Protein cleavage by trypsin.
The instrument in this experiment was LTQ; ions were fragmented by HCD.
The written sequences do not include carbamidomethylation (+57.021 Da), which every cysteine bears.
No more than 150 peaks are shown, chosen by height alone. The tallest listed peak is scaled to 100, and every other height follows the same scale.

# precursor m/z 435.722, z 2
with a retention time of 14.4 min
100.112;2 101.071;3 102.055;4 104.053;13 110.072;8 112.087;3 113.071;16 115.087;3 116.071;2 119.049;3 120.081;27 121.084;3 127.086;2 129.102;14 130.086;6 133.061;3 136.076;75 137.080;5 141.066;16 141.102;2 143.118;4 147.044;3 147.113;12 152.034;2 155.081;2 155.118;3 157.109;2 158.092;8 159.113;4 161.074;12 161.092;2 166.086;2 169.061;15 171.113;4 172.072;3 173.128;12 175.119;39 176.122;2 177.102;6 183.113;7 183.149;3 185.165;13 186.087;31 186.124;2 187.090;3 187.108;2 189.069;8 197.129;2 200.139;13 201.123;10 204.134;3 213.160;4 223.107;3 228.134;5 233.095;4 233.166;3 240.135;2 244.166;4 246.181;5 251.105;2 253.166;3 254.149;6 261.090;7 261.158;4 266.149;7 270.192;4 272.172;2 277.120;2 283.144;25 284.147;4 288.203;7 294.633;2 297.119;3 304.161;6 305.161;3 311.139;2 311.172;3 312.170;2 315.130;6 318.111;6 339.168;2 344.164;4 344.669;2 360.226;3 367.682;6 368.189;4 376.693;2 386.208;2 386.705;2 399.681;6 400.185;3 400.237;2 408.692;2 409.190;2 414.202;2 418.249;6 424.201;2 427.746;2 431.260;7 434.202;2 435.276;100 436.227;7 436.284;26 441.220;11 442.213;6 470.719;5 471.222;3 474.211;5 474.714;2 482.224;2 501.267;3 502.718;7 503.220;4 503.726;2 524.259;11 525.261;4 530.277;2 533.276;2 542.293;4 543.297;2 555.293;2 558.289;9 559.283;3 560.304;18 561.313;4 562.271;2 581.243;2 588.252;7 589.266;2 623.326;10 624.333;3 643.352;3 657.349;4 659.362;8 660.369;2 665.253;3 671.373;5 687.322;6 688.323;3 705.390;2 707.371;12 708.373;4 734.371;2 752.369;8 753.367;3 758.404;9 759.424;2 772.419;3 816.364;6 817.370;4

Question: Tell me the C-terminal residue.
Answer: Lysine (K)

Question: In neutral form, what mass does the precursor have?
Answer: Neutral mass: 869.429 Da; formula: (m/z − 1.00728) × 2.

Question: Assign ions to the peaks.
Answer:
102.06 → imm E
120.08 → imm F
121.08 → imm F iso1
129.10 → y1-H2O+
130.09 → y1-NH3+
136.08 → imm Y
137.08 → imm Y iso1
147.11 → y1+
246.18 → y2+
283.14 → a2+
284.15 → a2+ iso1
297.12 → int EAN-H2O
311.14 → b2+
315.13 → int EAN
360.23 → y3+
431.26 → y4+
542.29 → y5-H2O+
543.30 → y5-H2O+ iso1
560.30 → y5+
561.31 → y5+ iso1
707.37 → y6+
708.37 → y6+ iso1

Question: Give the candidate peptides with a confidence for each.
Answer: YFEANVK [high, 99%]

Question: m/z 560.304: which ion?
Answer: m/z 560.304 is y5+: the last 5 residues (EANVK), charge 1+.